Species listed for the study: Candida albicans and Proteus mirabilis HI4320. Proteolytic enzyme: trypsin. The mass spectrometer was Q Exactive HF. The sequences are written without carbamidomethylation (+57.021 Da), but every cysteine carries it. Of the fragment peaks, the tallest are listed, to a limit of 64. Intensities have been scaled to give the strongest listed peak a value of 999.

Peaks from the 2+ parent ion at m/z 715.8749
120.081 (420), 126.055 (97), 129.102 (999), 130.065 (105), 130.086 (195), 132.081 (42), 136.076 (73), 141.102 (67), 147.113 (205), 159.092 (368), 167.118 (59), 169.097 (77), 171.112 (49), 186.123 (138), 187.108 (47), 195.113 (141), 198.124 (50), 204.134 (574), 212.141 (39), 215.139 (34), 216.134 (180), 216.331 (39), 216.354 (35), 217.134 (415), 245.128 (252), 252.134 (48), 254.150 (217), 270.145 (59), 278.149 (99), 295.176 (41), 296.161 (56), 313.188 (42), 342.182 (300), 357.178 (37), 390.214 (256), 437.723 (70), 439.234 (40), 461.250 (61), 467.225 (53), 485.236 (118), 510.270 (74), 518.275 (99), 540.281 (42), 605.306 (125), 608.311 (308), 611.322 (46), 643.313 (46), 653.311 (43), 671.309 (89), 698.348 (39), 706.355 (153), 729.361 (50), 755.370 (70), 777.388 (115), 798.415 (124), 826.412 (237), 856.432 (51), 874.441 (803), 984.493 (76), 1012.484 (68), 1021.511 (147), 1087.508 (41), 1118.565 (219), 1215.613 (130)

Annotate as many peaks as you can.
{"147.113": "y1", "204.134": "y2", "390.214": "y3", "461.250": "y4", "518.275": "y5", "605.306": "y6", "706.355": "y7", "777.388": "y8", "874.441": "y9", "437.723": "y9^2", "1021.511": "y10", "1118.565": "y11", "1215.613": "y12", "608.311": "y12^2", "216.134": "b2", "313.188": "b3", "129.102": "y1-18", "130.086": "y1-17", "186.123": "y2-18", "187.108": "y2-17", "856.432": "y9-18", "198.124": "b2-18", "295.176": "b3-18", "296.161": "b3-17", "540.281": "b5-17", "141.102": "internal PA-28", "167.118": "internal PP-28", "169.097": "internal PA", "195.113": "internal PP", "217.134": "internal PF-28", "245.128": "internal PF", "252.134": "internal PAT-18", "270.145": "internal PAT", "342.182": "internal PPF", "357.178": "internal PATS", "439.234": "internal PPFP", "485.236": "internal PATSGA", "510.270": "internal PPFPA", "611.322": "internal PPFPAT", "120.081": "F immonium", "159.092": "W immonium"}

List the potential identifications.
1. SKPPFPATSGAWGK	0.99

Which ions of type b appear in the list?
b2 and b3.

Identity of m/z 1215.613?
Ion: y12. m/z: 1215.613. Corresponds to the last 12 residues (PPFPATSGAWGK), charge 1+.